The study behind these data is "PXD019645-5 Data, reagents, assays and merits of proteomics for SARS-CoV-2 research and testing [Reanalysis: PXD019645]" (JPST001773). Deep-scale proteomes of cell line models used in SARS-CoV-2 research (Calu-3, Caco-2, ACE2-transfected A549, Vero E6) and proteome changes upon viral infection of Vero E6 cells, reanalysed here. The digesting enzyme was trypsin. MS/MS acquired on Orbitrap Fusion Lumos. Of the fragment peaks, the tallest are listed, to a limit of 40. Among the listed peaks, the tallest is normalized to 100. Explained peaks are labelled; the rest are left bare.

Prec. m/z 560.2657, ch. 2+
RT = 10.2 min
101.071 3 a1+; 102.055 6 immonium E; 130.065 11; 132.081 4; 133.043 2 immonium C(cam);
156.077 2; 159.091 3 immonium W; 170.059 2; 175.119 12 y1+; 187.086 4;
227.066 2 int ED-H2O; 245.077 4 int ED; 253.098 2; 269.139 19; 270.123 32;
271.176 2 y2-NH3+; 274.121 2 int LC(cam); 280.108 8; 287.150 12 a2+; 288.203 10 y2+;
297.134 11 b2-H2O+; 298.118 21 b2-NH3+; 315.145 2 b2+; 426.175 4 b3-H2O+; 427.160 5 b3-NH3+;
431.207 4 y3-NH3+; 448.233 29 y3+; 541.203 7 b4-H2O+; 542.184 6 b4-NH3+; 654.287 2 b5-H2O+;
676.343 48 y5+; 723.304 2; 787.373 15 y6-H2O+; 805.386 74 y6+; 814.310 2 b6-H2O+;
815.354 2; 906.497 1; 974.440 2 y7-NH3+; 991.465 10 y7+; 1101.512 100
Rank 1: QWEDLC(cam)LR (confidence 99%)
Chemical formula: C48H74N14O15S; Intensity explained: 61%; Bond coverage: 6 of 7; Precursor neutral mass: 1118.517 Da